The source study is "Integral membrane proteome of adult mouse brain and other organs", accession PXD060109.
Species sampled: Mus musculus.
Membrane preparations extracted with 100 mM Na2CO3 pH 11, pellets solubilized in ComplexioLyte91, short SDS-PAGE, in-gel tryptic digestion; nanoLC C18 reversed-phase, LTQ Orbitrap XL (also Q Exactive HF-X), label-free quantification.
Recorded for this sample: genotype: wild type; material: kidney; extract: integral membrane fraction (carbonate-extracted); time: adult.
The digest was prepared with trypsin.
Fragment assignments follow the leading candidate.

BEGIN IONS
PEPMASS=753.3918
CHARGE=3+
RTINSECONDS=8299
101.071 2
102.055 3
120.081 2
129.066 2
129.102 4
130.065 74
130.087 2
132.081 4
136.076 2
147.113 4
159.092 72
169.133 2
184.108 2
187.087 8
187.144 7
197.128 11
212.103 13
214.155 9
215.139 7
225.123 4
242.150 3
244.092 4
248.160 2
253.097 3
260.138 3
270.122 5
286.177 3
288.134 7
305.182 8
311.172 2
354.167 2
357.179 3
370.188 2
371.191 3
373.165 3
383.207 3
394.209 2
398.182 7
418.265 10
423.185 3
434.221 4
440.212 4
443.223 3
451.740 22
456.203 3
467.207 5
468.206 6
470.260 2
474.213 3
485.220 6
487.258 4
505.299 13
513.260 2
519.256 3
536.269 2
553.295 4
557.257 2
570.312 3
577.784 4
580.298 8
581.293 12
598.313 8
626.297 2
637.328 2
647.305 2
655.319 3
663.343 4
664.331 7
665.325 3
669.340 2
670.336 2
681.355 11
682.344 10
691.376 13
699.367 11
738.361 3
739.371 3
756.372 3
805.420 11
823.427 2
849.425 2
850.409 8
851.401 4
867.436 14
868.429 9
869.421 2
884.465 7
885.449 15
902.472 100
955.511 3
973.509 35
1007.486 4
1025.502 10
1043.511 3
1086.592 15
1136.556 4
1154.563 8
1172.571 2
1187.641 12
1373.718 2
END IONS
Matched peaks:
101.071  a1
102.055  imm E
129.102  y1-18
130.087  y1-17
147.113  y1
159.092  imm W
184.108  int. PN-28
187.144  int. LT-28
197.128  int. LT-18
212.103  int. PN
214.155  a2
215.139  int. LT
225.123  b2-17
242.150  b2
244.092  int. EN
248.160  y2
260.138  int. TW-28
270.122  int. TW-18
286.177  int. TLA
288.134  int. TW
305.182  y3
354.167  b3-17
357.179  int. IEN
371.191  b3
373.165  int. WW
394.209  y7-18(2+)
398.182  int. PNW
418.265  y4
443.223  y8-17(2+)
451.740  y8(2+)
456.203  int. TWW-18
468.206  b4-17
470.260  int. IENL
474.213  int. TWW
487.258  y9(2+)
505.299  y5
581.293  b5-17
598.313  b5
655.319  int. PNWSLG
681.355  b6-18
682.344  b6-17
691.376  y6
699.367  b6
805.420  y7
867.436  b7-18
884.465  y8-18
885.449  b7
902.472  y8
973.509  y9
1086.592  y10
1154.563  b9-18
1172.571  b9
1187.641  y11
1373.718  y12
Putative peptide: QIENLTWWTLAPNWSLGTK, 99%
Mods: none
Molecular formula: C106H156N26O29
Taxon: Mus musculus